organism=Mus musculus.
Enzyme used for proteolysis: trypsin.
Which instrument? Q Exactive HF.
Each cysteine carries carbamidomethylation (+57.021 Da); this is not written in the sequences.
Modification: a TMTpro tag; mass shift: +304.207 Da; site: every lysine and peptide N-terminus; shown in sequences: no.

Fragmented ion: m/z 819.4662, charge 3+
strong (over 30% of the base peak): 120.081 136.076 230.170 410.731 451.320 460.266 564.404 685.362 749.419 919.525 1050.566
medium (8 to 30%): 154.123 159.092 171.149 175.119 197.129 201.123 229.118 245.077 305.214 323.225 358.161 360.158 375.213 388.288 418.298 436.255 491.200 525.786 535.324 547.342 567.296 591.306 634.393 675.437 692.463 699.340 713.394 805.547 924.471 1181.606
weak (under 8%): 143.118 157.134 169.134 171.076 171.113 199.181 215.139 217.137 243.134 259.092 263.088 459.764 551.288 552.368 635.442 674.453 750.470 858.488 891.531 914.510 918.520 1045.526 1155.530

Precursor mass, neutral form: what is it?
2455.377 Da [(m/z − 1.00728) × 3].

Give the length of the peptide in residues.
16 residues in total.

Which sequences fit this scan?
MVVDAVMMLDELLQLK
Confidence: 99%

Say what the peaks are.
305.214 is cleaved tag | 358.161 is int. LDE | 360.158 is int. MLD | 436.255 is b1 | 451.320 is y1 | 491.200 is int. MMLD | 535.324 is b2 | 564.404 is y2 | 634.393 is b3 | 674.453 is y3-18 | 675.437 is y3-17 | 692.463 is y3 | 749.419 is b4 | 805.547 is y4 | 891.531 is a6 | 919.525 is b6 | 1050.566 is b7 | 1181.606 is b8

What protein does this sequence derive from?
T-complex protein 1 subunit eta (Cct7, P80313), residues 178 to 193.

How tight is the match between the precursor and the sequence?
Expected m/z 819.4656; deviation +0.7 ppm.

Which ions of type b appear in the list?
b1, b2, b3, b4, b6, b7 and b8.

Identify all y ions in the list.
y1, y2, y3 and y4.